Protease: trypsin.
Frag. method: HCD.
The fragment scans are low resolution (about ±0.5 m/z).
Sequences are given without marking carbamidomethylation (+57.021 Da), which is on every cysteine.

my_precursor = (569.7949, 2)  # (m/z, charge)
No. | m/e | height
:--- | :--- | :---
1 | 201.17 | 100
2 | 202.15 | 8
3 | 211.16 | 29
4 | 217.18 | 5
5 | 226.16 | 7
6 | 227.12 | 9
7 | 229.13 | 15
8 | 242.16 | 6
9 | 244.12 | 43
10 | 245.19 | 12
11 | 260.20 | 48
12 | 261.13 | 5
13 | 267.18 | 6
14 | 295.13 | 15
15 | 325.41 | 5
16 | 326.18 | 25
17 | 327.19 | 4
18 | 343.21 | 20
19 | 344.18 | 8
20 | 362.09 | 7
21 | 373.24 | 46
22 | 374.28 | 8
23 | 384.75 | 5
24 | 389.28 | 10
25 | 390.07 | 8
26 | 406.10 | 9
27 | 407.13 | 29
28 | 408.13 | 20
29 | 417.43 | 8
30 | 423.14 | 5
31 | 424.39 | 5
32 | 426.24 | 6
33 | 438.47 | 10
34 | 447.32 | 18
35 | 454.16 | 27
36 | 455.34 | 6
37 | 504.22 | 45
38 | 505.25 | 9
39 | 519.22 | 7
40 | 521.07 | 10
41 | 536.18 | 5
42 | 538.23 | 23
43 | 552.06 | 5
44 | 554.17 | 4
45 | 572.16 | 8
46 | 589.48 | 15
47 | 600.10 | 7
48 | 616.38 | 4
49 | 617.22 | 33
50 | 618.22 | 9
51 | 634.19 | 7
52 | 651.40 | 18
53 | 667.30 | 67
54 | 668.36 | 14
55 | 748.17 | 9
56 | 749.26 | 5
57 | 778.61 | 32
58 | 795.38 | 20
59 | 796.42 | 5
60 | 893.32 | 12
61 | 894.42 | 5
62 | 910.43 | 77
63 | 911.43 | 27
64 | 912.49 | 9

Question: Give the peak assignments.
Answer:
260.20	y2+
373.24	y3+
504.22	y4+
667.30	y5+
795.38	y6+
910.43	y7+
229.13	b2+
242.16	y2-H2O+
211.16	b2-H2O+
326.18	b3-H2O+
454.16	b4-H2O+
617.22	b5-H2O+
748.17	b6-H2O+
201.17	a2+
374.28	y3+ isotope
455.34	b4-H2O+ isotope
668.36	y5+ isotope
796.42	y6+ isotope
911.43	y7+ isotope

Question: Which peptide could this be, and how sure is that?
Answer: EVDQYMLIK [almost certain, 99%]

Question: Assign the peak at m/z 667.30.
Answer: The peak at m/z 667.30 is the ion y5+, which here means the last 5 residues (YMLIK), charge 1+.

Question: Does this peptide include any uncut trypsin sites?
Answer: The peptide contains none.

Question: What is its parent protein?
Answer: Isoleucine--tRNA ligase (ileS, Q45477), residues 675 to 683.